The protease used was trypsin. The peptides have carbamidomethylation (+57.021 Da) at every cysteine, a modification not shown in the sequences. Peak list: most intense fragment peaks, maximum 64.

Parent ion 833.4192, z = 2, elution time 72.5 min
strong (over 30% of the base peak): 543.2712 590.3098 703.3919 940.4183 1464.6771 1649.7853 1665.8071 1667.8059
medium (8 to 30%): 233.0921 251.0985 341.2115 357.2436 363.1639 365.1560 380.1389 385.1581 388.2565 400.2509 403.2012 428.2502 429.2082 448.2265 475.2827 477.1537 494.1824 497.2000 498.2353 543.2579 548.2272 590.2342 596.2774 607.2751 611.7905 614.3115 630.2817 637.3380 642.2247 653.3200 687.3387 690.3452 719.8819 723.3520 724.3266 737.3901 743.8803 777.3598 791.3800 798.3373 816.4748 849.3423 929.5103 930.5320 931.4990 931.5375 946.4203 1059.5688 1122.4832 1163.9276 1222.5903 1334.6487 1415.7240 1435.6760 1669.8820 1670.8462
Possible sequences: {"SYENLENILDSIQK": "firm"}
Formula: C72H116N18O27; Calculated mass: 1664.8257 Da; Precursor mass error: -1.1 ppm; Bonds covered: 10 of 13; Observed mass: 1664.824 Da; Order not shown by the fragments: S1-Y2, I12-K14
Ion assignments: b(2)-H2O 233.0921, b(2) 251.0985, b(3) 380.1389, y(3) 388.2565, y(4) 475.2827, b(4)-NH3 477.1537, b(4) 494.1824, b(5)-NH3 590.2342, y(5) 590.3098, b(5) 607.2751, y(6) 703.3919, y(7) 816.4748, y(8) 930.5320, b(8)-NH3 946.4203, y(9) 1059.5688, y(12) 1415.7240, parent 1665.8071